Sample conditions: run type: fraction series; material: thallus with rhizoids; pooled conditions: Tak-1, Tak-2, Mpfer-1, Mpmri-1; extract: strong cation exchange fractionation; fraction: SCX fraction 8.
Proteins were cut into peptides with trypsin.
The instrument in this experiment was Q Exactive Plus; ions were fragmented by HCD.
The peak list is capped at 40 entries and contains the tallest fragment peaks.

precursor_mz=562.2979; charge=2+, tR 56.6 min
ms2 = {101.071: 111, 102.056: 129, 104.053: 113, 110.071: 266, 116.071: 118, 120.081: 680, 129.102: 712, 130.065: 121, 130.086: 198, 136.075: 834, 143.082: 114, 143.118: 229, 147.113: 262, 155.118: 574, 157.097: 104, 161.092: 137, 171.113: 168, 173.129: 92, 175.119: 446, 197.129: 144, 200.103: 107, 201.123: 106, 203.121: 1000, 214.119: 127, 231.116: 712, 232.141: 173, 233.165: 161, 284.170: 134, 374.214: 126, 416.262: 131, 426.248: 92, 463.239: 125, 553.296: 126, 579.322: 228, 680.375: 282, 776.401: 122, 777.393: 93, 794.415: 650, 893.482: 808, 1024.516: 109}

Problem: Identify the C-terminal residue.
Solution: R, arginine.

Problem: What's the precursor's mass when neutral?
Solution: The calculation (m/z − 1.00728) × 2 returns 1122.581 Da.

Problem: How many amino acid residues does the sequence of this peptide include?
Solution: The peptide has 10 residues.

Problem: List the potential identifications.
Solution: VMVNTYAIGR
How sure: 0.99

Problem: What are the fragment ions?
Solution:
m/z 203.121: a2+
m/z 136.075: immonium Y
m/z 893.482: y8+
m/z 231.116: b2+
m/z 794.415: y7+
m/z 175.119: y1+
m/z 680.375: y6+
m/z 143.118: IG-CO internal
m/z 579.322: y5+
m/z 232.141: y2+
m/z 171.113: IG internal
m/z 416.262: y4+
m/z 214.119: VN internal
m/z 553.296: parent-H2O++
m/z 776.401: y7-H2O+
m/z 104.053: immonium M
m/z 1024.516: y9+
m/z 777.393: y7-NH3+

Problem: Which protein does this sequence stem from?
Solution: Cytochrome P450 (AXG93_927s1100, A0A176VJ57), residues 511 to 520; the same sequence is also encoded elsewhere (other genes: 3).

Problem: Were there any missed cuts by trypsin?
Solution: No, none.

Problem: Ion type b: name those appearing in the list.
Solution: b2.